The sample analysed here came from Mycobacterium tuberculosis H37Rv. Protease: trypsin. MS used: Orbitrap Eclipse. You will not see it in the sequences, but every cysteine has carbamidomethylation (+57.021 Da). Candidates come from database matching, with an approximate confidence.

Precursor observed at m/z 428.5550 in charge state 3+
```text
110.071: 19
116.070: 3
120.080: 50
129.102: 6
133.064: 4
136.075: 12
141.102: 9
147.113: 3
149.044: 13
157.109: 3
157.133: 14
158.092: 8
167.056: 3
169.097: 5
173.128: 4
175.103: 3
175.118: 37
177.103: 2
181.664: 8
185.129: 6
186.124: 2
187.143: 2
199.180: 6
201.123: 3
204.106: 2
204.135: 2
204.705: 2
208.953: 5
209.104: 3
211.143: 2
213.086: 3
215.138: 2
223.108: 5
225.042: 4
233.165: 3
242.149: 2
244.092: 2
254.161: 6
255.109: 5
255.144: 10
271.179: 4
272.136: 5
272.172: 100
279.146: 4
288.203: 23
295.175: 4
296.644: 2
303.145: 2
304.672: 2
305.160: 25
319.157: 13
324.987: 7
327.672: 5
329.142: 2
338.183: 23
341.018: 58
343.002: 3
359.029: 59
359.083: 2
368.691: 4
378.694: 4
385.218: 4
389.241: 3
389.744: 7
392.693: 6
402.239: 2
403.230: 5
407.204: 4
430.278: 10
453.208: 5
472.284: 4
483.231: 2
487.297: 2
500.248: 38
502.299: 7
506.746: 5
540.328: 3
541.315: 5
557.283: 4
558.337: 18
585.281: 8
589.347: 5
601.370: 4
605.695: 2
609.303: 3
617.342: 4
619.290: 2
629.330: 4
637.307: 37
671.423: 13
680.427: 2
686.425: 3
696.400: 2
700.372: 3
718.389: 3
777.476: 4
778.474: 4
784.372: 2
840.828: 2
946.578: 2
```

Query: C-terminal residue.
Arginine, written R.

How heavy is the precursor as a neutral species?
1282.643 Da, found by subtracting 1.00728 from the m/z and multiplying the difference by 3.

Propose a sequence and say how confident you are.
DRLDHFLDPR [0.99]

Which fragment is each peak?
110.071 (imm. H), 120.080 (imm. F), 157.109 (y1-H2O), 158.092 (y1-NH3), 175.118 (y1), 254.161 (y2-H2O), 255.109 (b2-NH3), 255.144 (y2-NH3), 272.136 (b2), 272.172 (y2), 319.157 (b5++), 385.218 (b3), 392.693 (b6++), 500.248 (b4), 506.746 (b8++), 619.290 (b5-H2O), 629.330 (y5-H2O), 637.307 (b5), 784.372 (b6)
Likely also present: GVHAGYPVVDIR, charge 3, m/z 428.24; its peaks: 288.203 (y2), 403.230 (y3), 502.299 (y4), 585.281 (b6), 601.370 (y5)